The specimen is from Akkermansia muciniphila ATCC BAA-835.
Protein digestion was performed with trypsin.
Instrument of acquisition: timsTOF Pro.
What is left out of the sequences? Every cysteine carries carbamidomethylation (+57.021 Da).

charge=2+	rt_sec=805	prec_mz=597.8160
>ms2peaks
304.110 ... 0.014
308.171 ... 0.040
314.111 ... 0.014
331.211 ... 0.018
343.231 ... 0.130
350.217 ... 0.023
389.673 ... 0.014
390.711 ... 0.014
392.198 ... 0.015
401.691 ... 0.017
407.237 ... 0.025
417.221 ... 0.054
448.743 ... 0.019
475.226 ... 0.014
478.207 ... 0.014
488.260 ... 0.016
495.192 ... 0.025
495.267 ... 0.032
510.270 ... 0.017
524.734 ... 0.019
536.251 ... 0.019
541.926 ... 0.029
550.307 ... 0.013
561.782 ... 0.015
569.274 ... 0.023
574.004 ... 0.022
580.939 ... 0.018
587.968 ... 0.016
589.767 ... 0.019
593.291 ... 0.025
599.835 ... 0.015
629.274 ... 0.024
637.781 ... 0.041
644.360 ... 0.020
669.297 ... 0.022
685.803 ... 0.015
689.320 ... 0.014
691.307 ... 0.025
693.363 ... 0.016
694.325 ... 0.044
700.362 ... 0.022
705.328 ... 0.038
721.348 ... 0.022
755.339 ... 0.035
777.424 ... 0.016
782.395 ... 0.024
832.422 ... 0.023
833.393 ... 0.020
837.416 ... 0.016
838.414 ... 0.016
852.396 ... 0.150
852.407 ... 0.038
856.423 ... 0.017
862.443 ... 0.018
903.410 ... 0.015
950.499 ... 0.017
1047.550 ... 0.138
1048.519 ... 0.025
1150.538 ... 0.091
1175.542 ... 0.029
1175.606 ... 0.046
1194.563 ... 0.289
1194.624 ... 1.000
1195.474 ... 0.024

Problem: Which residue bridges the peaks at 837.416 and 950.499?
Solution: A gap of 113.083 fits leucine or isoleucine (L/I), residue mass 113.084.

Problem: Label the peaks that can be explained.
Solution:
* 343.231 = y3 +PVK
* 700.362 = y7
* 837.416 = y8 +H
* 950.499 = y9 +I
* 1047.550 = y10 +P
* 495.267 = b4
* 852.396 = b8
* 475.226 = b9++ +P
* 1048.519 = b10 +V
* 1194.624 = prec
* 838.414 = y8 isotope

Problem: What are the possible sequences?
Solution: FPIHNGADPVK, 0.99